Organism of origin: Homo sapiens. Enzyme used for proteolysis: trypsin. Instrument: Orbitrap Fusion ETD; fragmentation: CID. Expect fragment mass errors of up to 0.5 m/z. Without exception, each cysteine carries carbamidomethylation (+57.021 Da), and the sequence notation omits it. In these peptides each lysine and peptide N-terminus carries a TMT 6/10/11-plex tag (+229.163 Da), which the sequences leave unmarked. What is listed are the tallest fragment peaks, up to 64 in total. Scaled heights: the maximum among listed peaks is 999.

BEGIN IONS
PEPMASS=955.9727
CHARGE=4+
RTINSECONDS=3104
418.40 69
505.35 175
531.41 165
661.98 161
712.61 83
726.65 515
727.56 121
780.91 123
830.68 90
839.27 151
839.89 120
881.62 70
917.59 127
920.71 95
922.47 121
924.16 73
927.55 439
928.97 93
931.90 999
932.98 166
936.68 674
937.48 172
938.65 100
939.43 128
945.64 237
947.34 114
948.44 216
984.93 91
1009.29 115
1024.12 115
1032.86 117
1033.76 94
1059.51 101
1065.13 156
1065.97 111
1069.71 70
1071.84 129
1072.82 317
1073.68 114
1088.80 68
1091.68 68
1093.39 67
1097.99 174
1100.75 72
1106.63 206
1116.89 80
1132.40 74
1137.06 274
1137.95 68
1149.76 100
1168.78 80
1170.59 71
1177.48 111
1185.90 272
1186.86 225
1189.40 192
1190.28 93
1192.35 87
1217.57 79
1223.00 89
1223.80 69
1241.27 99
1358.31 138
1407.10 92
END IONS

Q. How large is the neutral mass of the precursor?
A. 3819.862 Da, i.e. (m/z − 1.00728) × 4.

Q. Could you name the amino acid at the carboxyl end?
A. Lysine, K.

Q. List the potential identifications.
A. STLPPAGRPSEEPEPDY[Phospho]EAIQTLNREEEK [probable] or STLPPAGRPSEEPEPDYEAIQT[Phospho]LNREEEK [unlikely]

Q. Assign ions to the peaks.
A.
936.68 → b16-H2O++
726.65 → b12++
1072.82 → y15++
1137.06 → y16++
1185.90 → y17++
945.64 → b16++
1106.63 → b9
505.35 → y2
531.41 → b3
661.98 → b11++
1358.31 → y20++
839.89 → b14++
1024.12 → y14++
1241.27 → y18-H2O++
1407.10 → y21++
830.68 → b14-H2O++
418.40 → b2
1088.80 → b9-H2O

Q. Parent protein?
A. Phosphoprotein associated with glycosphingolipid-enriched microdomains 1 (PAG1, Q9NWQ8), residues 371 to 399.